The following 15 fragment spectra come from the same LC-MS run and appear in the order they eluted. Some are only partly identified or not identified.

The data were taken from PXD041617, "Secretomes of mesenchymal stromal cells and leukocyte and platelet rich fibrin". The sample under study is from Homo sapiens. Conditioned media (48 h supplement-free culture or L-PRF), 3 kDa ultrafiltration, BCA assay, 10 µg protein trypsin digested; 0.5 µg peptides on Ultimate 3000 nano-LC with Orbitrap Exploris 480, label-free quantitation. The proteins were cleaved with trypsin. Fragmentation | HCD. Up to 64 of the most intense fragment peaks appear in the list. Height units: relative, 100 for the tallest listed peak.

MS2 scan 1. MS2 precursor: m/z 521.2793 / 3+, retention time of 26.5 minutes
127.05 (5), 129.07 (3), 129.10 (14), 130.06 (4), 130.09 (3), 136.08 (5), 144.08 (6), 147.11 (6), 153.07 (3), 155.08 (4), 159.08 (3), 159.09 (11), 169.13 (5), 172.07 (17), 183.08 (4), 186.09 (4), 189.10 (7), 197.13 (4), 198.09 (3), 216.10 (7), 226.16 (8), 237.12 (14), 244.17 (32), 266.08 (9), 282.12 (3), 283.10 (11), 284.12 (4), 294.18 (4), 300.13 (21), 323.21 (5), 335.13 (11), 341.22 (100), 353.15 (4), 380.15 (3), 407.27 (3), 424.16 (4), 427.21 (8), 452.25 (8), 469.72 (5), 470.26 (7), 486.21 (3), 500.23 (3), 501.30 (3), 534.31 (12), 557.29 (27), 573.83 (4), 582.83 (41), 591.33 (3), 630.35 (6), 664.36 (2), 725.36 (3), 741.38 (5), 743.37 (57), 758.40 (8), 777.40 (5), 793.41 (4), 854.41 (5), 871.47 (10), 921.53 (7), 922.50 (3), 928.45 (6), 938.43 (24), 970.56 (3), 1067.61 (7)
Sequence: [-18.0106]-EATNPPVIQEEKPK
Confidence in the match: 65%
Lower-ranked matches: none close
Fragment annotation:
147.11  y1 +K
244.17  y2 +P
501.30  y4 +EK
630.35  y5 +E
758.40  y6 +Q
970.56  y8 +VI
1067.61  y9 +P
534.31  y9++
582.83  y10++ +P
183.08  b2 +[-18.0106]-EA
284.12  b3 +T
129.10  y1-H2O
130.09  y1-NH3
226.16  y2-H2O
741.38  y6-NH3
573.83  y10-H2O++
380.15  b4-H2O
155.08  a2
294.18  internal PPV
341.22  internal VIQ
407.27  internal PPVI
470.26  internal VIQE

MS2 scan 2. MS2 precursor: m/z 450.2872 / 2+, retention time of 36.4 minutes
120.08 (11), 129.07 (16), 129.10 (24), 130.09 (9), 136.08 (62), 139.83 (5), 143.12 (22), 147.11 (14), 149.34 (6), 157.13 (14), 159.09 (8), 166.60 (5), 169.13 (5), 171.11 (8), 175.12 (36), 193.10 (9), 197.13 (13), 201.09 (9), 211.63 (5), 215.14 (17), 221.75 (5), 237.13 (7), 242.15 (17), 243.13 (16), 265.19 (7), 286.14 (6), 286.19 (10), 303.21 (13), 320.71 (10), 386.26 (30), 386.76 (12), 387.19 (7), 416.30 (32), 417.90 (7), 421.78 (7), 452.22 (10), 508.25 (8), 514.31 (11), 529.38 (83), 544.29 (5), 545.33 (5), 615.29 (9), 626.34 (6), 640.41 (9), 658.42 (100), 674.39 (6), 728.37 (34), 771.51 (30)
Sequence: QLLELRK
Confidence in the match: 65%
Lower-ranked matches: LQEILRK (prob. 15%); AGIIELKR (prob. 5%)
Another sequence also explains some of the peaks.
Fragment annotation (top candidate):
147.11  y1 +K
303.21  y2 +R
416.30  y3 +L
545.33  y4 +E
658.42  y5 +L
771.51  y6 +L
386.26  y6++
242.15  b2 +QL
129.10  y1-H2O
130.09  y1-NH3
286.19  y2-NH3
640.41  y5-H2O
320.71  y5-H2O++

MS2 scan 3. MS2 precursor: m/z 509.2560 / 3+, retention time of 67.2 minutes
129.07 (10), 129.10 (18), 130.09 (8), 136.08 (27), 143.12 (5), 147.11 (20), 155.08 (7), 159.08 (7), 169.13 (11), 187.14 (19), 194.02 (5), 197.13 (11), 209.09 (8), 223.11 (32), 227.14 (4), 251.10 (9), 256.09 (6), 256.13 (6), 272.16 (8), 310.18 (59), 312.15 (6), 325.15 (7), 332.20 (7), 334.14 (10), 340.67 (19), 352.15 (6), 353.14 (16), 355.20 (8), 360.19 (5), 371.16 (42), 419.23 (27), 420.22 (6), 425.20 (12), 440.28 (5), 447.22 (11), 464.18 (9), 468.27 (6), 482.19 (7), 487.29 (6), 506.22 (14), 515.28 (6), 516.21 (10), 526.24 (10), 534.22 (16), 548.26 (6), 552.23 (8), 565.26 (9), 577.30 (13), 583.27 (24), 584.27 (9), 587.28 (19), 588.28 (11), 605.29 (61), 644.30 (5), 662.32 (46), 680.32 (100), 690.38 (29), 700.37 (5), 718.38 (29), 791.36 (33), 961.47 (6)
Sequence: SYTIT[-18.0106]GLQPGTDYK
Confidence in the match: 80%
Lower-ranked matches: SYT[-18.0106]ITGLQPGTDYK (prob. 5%)
These differ only in where the modification sits.
Fragment annotation (top candidate):
147.11  y1 +K
310.18  y2 +Y
425.20  y3 +D
526.24  y4 +T
583.27  y5 +G
680.32  y6 +P
340.67  y6++
251.10  b2 +SY
352.15  b3 +T
605.29  b6 +IT[-18.0106]G
718.38  b7 +L
129.10  y1-H2O
130.09  y1-NH3
565.26  y5-H2O
662.32  y6-H2O
791.36  y7-NH3
334.14  b3-H2O
447.22  b4-H2O
587.28  b6-H2O
700.37  b7-H2O
223.11  a2
577.30  a6
690.38  a7
155.08  internal PG
159.08  internal GT
169.13  internal IT[-18.0106]-CO
197.13  internal IT[-18.0106]
256.13  internal PGT
355.20  internal TIT[-18.0106]G
371.16  internal PGTD
534.22  internal PGTDY
136.08  Imm-Y

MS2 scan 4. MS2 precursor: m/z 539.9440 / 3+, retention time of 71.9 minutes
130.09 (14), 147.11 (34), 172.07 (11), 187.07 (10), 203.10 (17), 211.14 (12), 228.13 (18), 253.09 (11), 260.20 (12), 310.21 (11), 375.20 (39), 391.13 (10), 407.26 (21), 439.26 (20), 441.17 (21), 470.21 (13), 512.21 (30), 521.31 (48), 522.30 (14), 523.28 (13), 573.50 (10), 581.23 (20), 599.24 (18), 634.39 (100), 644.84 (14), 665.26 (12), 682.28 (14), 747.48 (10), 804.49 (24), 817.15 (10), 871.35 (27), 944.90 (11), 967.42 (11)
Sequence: TSHDASTNGLINFIK
Confidence in the match: 99%
Lower-ranked matches: none close
Formula: C70H112N20O24
Fragment annotation:
147.11  y1 +K
260.20  y2 +I
407.26  y3 +F
521.31  y4 +N
634.39  y5 +I
747.48  y6 +L
804.49  y7 +G
441.17  b4
512.21  b5 +A
599.24  b6 +S
871.35  b9 +TNG
130.09  y1-NH3
581.23  b6-H2O
682.28  b7-H2O
967.42  b10-NH3
172.07  internal NG
187.07  internal DA
228.13  internal IN
253.09  internal HD
375.20  internal INF

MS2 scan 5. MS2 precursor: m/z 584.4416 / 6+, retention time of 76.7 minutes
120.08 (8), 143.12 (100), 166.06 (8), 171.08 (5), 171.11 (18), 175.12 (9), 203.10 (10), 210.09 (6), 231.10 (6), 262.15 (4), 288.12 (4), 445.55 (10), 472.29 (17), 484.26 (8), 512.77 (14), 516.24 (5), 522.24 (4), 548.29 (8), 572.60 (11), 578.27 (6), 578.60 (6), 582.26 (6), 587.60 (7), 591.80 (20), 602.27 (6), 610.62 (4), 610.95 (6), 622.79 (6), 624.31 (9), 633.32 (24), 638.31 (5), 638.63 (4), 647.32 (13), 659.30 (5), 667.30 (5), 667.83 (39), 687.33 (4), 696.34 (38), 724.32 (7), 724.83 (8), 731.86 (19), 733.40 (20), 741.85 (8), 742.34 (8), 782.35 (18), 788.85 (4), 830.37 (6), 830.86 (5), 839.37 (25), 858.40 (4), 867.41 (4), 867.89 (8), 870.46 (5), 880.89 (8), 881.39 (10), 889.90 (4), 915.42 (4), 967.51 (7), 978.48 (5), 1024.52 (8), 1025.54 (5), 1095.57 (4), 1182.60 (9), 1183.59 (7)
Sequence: GLTEGLHGFHVHEFGDNTAGC[+57.0215]T[-18.0106]SAGPHFNPLSR
Confidence in the match: 35%
Lower-ranked matches: none close
Fragment annotation:
175.12  y1 +R
262.15  y2 +S
472.29  y4 +PL
733.40  y6 +FN
870.46  y7 +H
967.51  y8 +P
484.26  y8++
1024.52  y9 +G
512.77  y9++
1095.57  y10 +A
548.29  y10++
1182.60  y11 +S
591.80  y11++
633.32  y12++ +T[-18.0106]
741.85  y14++ +GC[+57.0215]
171.11  b2 +GL
867.41  b16++
624.31  y12-H2O++
858.40  b16-H2O++
915.42  b17-H2O++
143.12  a2
171.08  internal T[-18.0106]S
203.10  internal TE-CO
231.10  internal TE
288.12  internal TEG
120.08  Imm-F
742.34  y14++ 13C

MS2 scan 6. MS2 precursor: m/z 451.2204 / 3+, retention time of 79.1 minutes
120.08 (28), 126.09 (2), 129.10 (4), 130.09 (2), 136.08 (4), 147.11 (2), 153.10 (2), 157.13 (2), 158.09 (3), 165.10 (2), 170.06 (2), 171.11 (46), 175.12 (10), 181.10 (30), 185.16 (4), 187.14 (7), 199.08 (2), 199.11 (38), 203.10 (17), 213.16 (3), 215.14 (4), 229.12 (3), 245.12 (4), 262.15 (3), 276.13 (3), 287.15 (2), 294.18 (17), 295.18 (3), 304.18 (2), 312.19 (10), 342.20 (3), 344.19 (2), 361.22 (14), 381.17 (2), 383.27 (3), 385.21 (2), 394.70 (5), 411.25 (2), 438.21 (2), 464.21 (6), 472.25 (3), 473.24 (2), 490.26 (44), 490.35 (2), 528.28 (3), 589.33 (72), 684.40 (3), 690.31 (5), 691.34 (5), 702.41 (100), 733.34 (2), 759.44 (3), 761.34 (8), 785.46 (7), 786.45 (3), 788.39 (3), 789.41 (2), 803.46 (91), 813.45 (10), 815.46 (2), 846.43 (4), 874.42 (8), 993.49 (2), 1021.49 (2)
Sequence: FRC[+57.0215]PEALFQPS
Confidence in the match: 45%
Lower-ranked matches: FRC[+57.0215]PEAIFQPS (prob. 45%)
Leucine and isoleucine cannot be told apart here.
Fragment annotation (top candidate):
203.10  y2 +PS
304.18  b2 +FR
464.21  b3 +C[+57.0215]
690.31  b5 +PE
761.34  b6 +A
381.17  b6++
874.42  b7 +L
1021.49  b8 +F
287.15  b2-NH3
846.43  a7
993.49  a8
120.08  Imm-F

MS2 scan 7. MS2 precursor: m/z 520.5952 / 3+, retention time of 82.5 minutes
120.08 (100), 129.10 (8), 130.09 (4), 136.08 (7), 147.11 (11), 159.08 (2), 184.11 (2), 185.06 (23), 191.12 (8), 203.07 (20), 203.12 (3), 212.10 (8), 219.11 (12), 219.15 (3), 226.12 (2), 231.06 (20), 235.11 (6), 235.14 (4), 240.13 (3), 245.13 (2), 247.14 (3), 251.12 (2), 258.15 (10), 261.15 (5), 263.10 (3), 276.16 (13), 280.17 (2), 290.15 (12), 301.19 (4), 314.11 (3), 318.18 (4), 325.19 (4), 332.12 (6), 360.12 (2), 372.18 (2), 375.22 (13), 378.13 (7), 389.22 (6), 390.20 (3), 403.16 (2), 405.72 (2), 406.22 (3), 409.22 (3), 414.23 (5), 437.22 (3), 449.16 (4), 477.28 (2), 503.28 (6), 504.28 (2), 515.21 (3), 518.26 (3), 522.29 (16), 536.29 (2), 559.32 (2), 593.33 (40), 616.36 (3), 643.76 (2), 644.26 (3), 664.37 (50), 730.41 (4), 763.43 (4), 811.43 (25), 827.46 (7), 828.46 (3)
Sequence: VGDEGGFAPNILENK
Confidence in the match: 98%
Lower-ranked matches: none close
Formula: C68H106N18O24
Fragment annotation:
147.11  y1 +K
261.15  y2 +N
390.20  y3 +E
503.28  y4 +L
616.36  y5 +I
730.41  y6 +N
827.46  y7 +P
414.23  y7++
515.21  b6
130.09  y1-NH3
372.18  y3-H2O
405.72  y7-NH3++
644.26  b7-H2O
129.10  a2
325.19  internal PNI
120.08  Imm-F

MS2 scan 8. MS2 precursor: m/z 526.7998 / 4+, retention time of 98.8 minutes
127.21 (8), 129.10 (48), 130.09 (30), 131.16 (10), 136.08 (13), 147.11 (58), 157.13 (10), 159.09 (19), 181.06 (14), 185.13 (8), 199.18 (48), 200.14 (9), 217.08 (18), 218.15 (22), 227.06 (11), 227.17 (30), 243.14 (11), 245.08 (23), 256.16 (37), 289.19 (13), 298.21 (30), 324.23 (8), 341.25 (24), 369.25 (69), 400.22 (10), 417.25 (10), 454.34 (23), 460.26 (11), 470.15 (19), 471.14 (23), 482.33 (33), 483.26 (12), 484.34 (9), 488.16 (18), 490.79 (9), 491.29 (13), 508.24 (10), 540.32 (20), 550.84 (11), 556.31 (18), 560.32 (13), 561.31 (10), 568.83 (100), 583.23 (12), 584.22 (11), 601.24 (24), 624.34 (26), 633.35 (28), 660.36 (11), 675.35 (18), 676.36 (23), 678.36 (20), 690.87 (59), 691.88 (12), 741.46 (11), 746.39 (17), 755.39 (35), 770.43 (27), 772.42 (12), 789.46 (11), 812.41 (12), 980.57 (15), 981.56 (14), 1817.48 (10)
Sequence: LLAALLEDEGGS[-18.0106]GRPLLQAAK
Confidence in the match: 80%
Lower-ranked matches: none close
Fragment annotation:
147.11  y1 +K
218.15  y2 +A
289.19  y3 +A
417.25  y4 +Q
540.32  y11++
568.83  y12++ +G
633.35  y13++ +E
690.87  y14++ +D
755.39  y15++ +E
227.17  b2 +LL
298.21  b3 +A
369.25  b4 +A
482.33  b5 +L
129.10  y1-H2O
130.09  y1-NH3
200.14  y2-H2O
400.22  y4-NH3
560.32  y12-NH3++
624.34  y13-H2O++
746.39  y15-H2O++
199.18  a2
341.25  a4
454.34  a5
157.13  internal LA-CO
185.13  internal LA
217.08  internal ED-CO
227.06  internal ED-H2O
243.14  internal LE
245.08  internal ED
256.16  internal LAA
324.23  internal PLL

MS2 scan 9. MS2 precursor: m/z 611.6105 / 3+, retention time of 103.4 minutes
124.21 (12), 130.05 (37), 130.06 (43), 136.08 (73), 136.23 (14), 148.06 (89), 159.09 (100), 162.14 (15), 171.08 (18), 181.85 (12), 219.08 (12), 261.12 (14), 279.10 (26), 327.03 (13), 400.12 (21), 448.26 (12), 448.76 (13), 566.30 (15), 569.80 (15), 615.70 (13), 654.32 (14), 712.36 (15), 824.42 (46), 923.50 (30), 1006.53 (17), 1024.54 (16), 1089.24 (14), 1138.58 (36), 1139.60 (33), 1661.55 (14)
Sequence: YPIEHGIITNWDDME
Confidence in the match: 90%
Lower-ranked matches: none close
Formula: C82H117N19O27S
Fragment annotation:
148.06  y1 +E
279.10  y2 +M
261.12  b2 +YP
923.50  b8
1024.54  b9 +T
1138.58  b10 +N
569.80  b10++
130.05  y1-H2O
1006.53  b9-H2O
654.32  b11-NH3++
136.08  Imm-Y
159.09  Imm-W

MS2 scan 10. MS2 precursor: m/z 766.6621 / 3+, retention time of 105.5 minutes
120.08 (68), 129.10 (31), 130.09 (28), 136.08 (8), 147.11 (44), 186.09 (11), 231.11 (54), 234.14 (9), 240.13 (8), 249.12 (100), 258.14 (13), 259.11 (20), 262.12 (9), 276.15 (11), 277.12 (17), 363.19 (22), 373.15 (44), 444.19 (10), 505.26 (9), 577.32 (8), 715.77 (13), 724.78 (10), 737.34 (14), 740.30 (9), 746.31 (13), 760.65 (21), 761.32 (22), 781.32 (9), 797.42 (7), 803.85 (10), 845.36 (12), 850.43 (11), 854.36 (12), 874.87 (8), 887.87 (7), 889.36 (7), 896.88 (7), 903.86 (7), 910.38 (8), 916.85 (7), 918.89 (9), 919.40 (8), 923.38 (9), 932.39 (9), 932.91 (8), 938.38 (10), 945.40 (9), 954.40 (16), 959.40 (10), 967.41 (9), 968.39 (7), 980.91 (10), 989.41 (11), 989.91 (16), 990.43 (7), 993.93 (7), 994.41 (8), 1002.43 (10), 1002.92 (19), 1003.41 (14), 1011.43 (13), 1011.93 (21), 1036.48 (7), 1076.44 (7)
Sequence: EFNAETFTFHADIC[+57.0215]TLSEK plus a calcium ion in place of two protons (+37.947 Da), site not determined
Confidence in the match: 90%
Lower-ranked matches: none close
Fragment annotation:
147.11  y1 +K
276.15  y2 +E
363.19  y3 +S
577.32  y5 +TL
737.34  y6 +C[+57.0215]
850.43  y7 +I
1003.41  y8 +D[+37.9469]
803.85  y13++
854.36  y14++ +T
918.89  y15++ +E
954.40  y16++ +A
1011.43  y17++ +N
277.12  b2 +EF
724.78  b12++
781.32  b13++ +I
968.39  b16++ +C[+57.0215]TL
1011.93  b17++ +S
1076.44  b18++ +E
129.10  y1-H2O
130.09  y1-NH3
258.14  y2-H2O
845.36  y14-H2O++
910.38  y15-NH3++
945.40  y16-H2O++
1002.43  y17-H2O++
259.11  b2-H2O
373.15  b3-H2O
444.19  b4-H2O
923.38  b8-NH3
715.77  b12-H2O++
959.40  b16-H2O++
1002.92  b17-H2O++
249.12  a2
760.65  parent-H2O+++
262.12  internal FN
120.08  Imm-F

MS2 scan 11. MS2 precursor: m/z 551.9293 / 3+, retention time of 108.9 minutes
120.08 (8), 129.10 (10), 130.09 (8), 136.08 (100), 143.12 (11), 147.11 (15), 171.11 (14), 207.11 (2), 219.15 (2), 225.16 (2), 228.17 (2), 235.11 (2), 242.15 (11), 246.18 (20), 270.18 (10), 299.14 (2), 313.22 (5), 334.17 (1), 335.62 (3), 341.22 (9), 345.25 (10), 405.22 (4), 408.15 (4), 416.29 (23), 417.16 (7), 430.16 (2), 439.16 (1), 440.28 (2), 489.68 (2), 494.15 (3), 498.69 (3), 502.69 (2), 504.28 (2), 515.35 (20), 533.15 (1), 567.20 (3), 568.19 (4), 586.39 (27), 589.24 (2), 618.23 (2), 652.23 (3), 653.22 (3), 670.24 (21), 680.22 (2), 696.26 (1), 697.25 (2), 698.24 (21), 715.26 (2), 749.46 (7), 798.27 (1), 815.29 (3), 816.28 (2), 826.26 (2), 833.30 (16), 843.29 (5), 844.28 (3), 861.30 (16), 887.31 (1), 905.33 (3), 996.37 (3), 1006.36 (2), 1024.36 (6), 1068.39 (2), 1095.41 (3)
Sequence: EDPQTFYYAVAVVK plus an aluminium ion in place of three protons (+23.958 Da), site not determined
Confidence in the match: 90%
Lower-ranked matches: none close
Fragment annotation:
147.11  y1 +K
246.18  y2 +V
345.25  y3 +V
416.29  y4 +A
515.35  y5 +V
586.39  y6 +A
749.46  y7 +Y
494.15  b4
905.33  b7 +TFY
1068.39  b8 +Y
129.10  y1-H2O
130.09  y1-NH3
228.17  y2-H2O
887.31  b7-H2O
143.12  internal AV-CO
171.11  internal AV
207.11  internal YA-CO
235.11  internal YA
242.15  internal AVA
270.18  internal VAV
334.17  internal YAV
341.22  internal AVAV
120.08  Imm-F
136.08  Imm-Y

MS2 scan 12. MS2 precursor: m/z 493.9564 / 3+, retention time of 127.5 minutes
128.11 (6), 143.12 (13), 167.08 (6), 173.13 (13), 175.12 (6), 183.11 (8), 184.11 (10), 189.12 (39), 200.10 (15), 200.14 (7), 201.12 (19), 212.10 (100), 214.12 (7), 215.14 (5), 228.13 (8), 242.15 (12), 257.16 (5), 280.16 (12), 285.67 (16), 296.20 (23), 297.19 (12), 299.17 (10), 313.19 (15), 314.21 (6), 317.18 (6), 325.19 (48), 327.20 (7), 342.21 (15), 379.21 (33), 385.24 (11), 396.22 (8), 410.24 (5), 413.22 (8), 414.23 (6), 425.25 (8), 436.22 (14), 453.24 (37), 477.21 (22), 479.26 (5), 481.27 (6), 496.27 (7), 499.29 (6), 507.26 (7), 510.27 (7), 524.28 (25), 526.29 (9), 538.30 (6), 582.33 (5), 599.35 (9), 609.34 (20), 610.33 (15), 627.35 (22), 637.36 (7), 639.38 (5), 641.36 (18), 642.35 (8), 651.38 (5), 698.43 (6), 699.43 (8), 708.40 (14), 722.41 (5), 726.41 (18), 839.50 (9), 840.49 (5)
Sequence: VTIAQGGVLPNIQAV
Confidence in the match: 99%
Lower-ranked matches: none close
Formula: C66H114N18O20
Fragment annotation:
189.12  y2 +AV
317.18  y3 +Q
641.36  y6 +PNI
201.12  b2 +VT
385.24  b4 +IA
627.35  b7 +QGG
726.41  b8 +V
839.50  b9 +L
299.17  y3-H2O
183.11  b2-H2O
296.20  b3-H2O
496.27  b5-NH3
609.34  b7-H2O
708.40  b8-H2O
173.13  a2
599.35  a7
214.12  internal GGV
313.19  internal IAQ
325.19  internal LPN
327.20  internal GGVL
453.24  internal PNIQ
524.28  internal PNIQA

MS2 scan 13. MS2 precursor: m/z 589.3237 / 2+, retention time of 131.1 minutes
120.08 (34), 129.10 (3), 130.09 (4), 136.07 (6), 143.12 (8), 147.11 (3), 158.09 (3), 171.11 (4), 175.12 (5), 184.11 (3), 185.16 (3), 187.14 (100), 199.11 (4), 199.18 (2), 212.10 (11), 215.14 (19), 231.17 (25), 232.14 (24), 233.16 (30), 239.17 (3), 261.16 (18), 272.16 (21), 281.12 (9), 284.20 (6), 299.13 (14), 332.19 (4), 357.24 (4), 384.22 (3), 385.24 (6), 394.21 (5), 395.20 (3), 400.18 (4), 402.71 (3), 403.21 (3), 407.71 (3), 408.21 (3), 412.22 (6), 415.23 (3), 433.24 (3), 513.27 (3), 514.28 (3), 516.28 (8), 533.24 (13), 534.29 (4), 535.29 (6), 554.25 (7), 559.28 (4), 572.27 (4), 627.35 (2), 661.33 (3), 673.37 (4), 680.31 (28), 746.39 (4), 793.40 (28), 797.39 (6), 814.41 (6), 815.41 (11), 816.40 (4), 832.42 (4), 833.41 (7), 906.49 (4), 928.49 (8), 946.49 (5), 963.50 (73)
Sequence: TIGLLFWDGR
Confidence in the match: 99%
Lower-ranked matches: none close
Formula: C56H84N14O14
Fragment annotation:
175.12  y1 +R
232.14  y2 +G
533.24  y4 +WD
680.31  y5 +F
793.40  y6 +L
906.49  y7 +L
963.50  y8 +G
215.14  b2 +TI
272.16  b3 +G
385.24  b4 +L
158.09  y1-NH3
928.49  b8-H2O
187.14  a2
143.12  internal IG-CO
171.11  internal IG
233.16  internal LF-CO
261.16  internal LF
284.20  internal IGL
120.08  Imm-F

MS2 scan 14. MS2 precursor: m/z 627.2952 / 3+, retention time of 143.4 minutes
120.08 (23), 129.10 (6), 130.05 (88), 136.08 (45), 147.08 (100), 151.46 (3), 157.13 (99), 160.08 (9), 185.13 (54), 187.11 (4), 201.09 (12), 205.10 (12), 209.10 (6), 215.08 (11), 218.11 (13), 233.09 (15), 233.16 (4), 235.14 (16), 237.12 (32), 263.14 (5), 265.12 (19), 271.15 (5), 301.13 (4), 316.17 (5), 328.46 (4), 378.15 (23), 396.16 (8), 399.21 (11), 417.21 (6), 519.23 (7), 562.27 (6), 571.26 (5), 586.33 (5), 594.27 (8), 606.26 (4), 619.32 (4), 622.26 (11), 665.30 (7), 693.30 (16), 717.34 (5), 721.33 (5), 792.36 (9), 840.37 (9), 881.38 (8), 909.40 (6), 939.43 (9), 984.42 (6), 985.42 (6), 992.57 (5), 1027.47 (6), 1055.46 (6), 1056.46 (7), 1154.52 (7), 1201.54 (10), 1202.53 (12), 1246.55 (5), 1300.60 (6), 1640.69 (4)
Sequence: AIMTYVSSFYHAFSGAQ
Confidence in the match: 99%
Lower-ranked matches: none close
Formula: C87H122N20O25S
Fragment annotation:
147.08  y1 +Q
218.11  y2 +A
717.34  y7
1027.47  y9 +FY
1201.54  y11 +SS
185.13  b2 +AI
316.17  b3 +M
417.21  b4 +T
1300.60  b11
130.05  y1-NH3
201.09  y2-NH3
399.21  b4-H2O
562.27  b5-H2O
157.13  a2
187.11  internal VS
205.10  internal MT-CO
209.10  internal HA
215.08  internal MT-H2O
233.09  internal MT
235.14  internal YV-CO
237.12  internal TY-CO
263.14  internal YV
265.12  internal TY
378.15  internal MTY-H2O
396.16  internal MTY
120.08  Imm-F
136.08  Imm-Y
1202.53  y11 13C

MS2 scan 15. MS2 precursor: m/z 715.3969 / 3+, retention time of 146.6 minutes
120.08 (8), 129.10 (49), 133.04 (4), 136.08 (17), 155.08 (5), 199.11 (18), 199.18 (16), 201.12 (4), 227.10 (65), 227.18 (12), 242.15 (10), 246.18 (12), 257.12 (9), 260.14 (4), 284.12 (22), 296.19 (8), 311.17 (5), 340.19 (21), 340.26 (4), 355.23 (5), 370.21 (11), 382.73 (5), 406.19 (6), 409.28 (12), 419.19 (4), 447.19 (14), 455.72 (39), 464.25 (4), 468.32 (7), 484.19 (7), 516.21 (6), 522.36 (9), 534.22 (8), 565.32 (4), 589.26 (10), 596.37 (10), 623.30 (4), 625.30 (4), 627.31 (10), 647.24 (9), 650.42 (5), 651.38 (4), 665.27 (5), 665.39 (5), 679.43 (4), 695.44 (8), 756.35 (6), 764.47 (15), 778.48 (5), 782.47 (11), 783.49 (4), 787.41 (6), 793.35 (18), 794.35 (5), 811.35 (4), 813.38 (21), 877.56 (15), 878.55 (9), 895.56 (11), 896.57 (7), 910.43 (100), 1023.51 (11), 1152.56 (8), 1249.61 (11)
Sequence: LLLQQVSLPELPGEYSMKV
Confidence in the match: 99%
Lower-ranked matches: none close
Formula: C98H162N22O29S
Fragment annotation:
246.18  y2 +KV
464.25  y4 +SM
627.31  y5 +Y
756.35  y6 +E
813.38  y7 +G
910.43  y8 +P
455.72  y8++
1023.51  y9 +L
1152.56  y10 +E
1249.61  y11 +P
625.30  y11++
227.18  b2 +LL
340.26  b3 +L
468.32  b4 +Q
596.37  b5 +Q
695.44  b6 +V
782.47  b7 +S
895.56  b8 +L
764.47  b7-H2O
877.56  b8-H2O
878.55  b8-NH3
199.18  a2
155.08  internal PG
199.11  internal PE-CO
201.12  internal SL
227.10  internal PE
242.15  internal LQ
257.12  internal QQ
260.14  internal MK
284.12  internal PGE
340.19  internal LPE
355.23  internal LLQ
370.21  internal LQQ
534.22  internal PGEYS
623.30  internal PELPGE
136.08  Imm-Y